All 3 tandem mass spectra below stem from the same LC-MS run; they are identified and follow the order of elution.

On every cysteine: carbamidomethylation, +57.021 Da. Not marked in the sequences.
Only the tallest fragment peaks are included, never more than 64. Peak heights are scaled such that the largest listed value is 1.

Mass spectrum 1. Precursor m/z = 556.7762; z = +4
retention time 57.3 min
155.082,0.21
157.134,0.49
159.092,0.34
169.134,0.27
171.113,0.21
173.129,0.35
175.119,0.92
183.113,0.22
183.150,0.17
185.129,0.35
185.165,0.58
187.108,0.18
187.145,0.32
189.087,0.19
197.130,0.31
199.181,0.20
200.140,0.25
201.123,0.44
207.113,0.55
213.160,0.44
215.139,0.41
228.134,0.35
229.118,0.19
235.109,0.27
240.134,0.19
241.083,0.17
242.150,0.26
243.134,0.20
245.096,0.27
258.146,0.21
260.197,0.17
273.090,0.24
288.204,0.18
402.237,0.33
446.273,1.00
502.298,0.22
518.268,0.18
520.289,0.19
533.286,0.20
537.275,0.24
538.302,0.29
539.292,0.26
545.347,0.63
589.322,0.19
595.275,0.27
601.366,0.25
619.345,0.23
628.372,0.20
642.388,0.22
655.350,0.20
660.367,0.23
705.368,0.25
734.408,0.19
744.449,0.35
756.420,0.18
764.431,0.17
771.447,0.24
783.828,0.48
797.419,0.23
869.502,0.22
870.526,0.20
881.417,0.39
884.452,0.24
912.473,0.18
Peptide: KAKENSEESGEFDDLVSALR
Match confidence: fairly high
Theoretical neutral mass: 2223.0655 Da
Error: +4.6 ppm
Bonds covered: 7 of 19
Protein match: Disheveled-associated activator of morphogenesis 1 (DAAM1, Q9Y4D1)
Protein's organism: Homo sapiens
Annotated peaks:
175.119  y1
183.113  b2-NH3
200.140  b2
240.134  internal VSA-H2O
258.146  internal VSA
288.204  y2
446.273  y4
545.347  y5
595.275  b11++
756.420  y7-NH3
783.828  b14++

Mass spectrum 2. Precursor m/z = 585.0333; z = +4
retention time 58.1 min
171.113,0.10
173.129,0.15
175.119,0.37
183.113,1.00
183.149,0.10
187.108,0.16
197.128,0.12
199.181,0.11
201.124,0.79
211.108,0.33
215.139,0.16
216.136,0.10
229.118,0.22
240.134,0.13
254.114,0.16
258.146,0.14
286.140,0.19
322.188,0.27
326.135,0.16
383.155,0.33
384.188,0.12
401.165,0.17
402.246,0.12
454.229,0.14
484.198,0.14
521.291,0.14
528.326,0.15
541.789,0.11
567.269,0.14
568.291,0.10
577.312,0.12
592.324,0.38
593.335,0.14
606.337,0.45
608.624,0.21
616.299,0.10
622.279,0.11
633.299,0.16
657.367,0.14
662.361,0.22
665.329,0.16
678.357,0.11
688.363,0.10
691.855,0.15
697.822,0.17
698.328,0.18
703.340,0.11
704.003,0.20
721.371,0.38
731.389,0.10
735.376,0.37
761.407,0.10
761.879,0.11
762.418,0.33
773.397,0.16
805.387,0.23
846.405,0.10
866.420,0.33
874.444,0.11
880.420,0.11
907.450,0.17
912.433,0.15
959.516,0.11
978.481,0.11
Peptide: EVDGLDVSKEGTEAWEAAM[Oxidation]KR
Match confidence: high
Theoretical neutral mass: 2336.0954 Da
Error: +3.7 ppm
Bonds covered: 14 of 20
Annotated peaks:
175.119  y1
201.124  a2
211.108  b2-H2O
229.118  b2
286.140  internal DGL
326.135  b3-H2O
383.155  b4-H2O
401.165  b4
454.229  y7++
521.291  y4
528.326  y5-CH4SO
592.324  y5
608.624  y16+++
633.299  y11++
657.367  y6-CH4SO
665.329  y18+++
697.822  y12++
698.328  y12++ iso1
721.371  y6
761.879  y13++
805.387  y14++
846.405  y15-NH3++
907.450  y7
912.433  y16++
978.481  y8

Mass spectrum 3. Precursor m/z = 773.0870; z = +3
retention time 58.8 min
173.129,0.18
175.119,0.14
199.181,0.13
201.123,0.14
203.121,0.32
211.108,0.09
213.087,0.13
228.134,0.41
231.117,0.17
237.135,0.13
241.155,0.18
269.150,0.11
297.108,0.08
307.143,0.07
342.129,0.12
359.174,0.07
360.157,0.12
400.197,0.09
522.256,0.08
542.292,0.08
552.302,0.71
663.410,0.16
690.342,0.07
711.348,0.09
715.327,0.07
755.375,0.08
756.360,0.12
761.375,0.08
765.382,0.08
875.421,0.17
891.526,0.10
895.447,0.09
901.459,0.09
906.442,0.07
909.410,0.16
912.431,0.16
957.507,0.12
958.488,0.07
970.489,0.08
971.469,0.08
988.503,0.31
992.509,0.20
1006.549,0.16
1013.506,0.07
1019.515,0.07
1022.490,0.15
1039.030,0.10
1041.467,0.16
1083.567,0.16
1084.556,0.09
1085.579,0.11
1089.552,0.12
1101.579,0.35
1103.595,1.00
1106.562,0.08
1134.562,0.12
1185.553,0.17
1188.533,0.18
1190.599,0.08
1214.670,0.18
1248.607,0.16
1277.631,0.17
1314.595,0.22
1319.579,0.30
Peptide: LSLDNTKDTLLPDEVSTLSKK
Match confidence: fairly high
Theoretical neutral mass: 2316.2424 Da
Error: -1.4 ppm
Bonds covered: 7 of 20
Protein match: Reticulon-4 (RTN4, Q9NQC3)
Protein's organism: Homo sapiens
Annotated peaks:
173.129  a2
201.123  b2
342.129  internal PDE
542.292  b10-H2O++
552.302  y10++
663.410  y6
891.526  y8
970.489  b9-H2O
971.469  b9-NH3
988.503  b9
1006.549  y9
1013.506  b19-NH3++
1083.567  b10-H2O
1084.556  b10-NH3
1085.579  y10-H2O
1101.579  b10
1103.595  y10
1214.670  b11

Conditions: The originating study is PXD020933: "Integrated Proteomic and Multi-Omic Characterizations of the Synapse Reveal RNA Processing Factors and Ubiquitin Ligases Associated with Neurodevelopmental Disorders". The study covers Homo sapiens and Mus musculus. Proteins were cut into peptides with trypsin. Instrument: Q Exactive, HCD.